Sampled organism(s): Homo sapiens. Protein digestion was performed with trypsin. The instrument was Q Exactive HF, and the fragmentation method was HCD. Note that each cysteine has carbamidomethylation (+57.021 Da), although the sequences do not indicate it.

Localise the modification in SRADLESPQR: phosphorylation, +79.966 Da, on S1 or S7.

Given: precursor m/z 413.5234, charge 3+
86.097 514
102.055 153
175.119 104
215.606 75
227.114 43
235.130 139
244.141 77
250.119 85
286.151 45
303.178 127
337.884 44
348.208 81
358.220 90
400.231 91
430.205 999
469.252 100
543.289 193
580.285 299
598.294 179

The signal assigned to b2 at 244.141, b4 at 430.205 and b5 at 543.289 is compatible with S7 and not with S1. Localized to S7: SRADLES(ph)PQR.

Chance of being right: 99%
Fragment assignments: y1 at 175.119 | y2 at 303.178 | y3 at 400.231 | b2 at 244.141 | b4 at 430.205 | b4^2 at 215.606 | b5 at 543.289 | y2-NH3 at 286.151 | y4-H3PO4 at 469.252 | y4-H3PO4^2 at 235.130 | y5-H3PO4 at 598.294 | b2-NH3 at 227.114 | imm L/I at 86.097 | imm E at 102.055